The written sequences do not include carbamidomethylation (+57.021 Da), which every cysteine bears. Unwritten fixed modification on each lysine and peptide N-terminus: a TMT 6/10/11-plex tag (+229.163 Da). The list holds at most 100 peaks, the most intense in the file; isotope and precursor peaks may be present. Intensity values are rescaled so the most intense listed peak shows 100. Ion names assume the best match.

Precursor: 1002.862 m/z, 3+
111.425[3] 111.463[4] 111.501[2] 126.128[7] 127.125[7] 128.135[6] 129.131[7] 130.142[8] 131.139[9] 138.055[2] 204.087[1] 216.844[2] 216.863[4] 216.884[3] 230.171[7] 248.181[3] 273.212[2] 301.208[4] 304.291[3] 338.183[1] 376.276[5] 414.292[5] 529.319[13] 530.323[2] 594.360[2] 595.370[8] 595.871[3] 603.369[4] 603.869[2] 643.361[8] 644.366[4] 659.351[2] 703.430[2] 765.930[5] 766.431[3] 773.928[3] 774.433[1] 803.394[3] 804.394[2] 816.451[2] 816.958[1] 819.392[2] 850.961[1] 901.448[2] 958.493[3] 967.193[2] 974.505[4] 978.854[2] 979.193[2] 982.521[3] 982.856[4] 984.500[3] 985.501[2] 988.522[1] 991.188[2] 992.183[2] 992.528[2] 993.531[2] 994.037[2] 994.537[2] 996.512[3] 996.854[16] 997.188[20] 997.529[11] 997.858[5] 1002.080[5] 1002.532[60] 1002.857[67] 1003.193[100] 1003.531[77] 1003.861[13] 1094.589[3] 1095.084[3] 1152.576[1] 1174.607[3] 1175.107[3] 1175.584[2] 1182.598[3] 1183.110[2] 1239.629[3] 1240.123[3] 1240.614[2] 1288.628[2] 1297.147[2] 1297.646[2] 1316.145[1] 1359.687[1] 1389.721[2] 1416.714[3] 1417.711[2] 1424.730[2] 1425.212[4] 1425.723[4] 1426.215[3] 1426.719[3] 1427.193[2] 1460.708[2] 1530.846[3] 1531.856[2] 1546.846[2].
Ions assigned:
376.276 y1
703.430 y4
595.370 y6++
1546.846 y9
773.928 y9++
1182.598 y17++
1297.147 y19++
301.208 b1
414.292 b2
643.361 b4
803.394 b5
1288.628 b10
1359.687 b11
1152.576 b17++
1316.145 b20++
850.961 y11-H2O++
273.212 a1
996.854 p-H2O+++
1002.857 p+++
230.171 intact tag
126.128 tag reporter
127.125 tag reporter
128.135 tag reporter
129.131 tag reporter
130.142 tag reporter
131.139 tag reporter
595.871 y6++ isotope
644.366 b4 isotope
774.433 y9++ isotope
804.394 b5 isotope
997.188 p-H2O+++ isotope
997.529 p-H2O+++ 2nd isotope
997.858 p-H2O+++ 3rd isotope
1003.193 p+++ isotope
1003.531 p+++ 2nd isotope
1003.861 p+++ 3rd isotope
1183.110 y17++ isotope
1297.646 y19++ isotope
Call: AINDCPTSSLATP[Oxidation]EDKEQAQK (confidence 0.65)

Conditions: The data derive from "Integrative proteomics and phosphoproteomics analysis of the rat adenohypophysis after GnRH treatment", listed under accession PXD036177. The origin of the sample is Rattus norvegicus. Recorded for this sample: material: adenohypophysis; multiplexed conditions: negative control and GnRH (gonadorelin) treated. The proteins were cleaved with trypsin. Acquired on Q Exactive HF with HCD.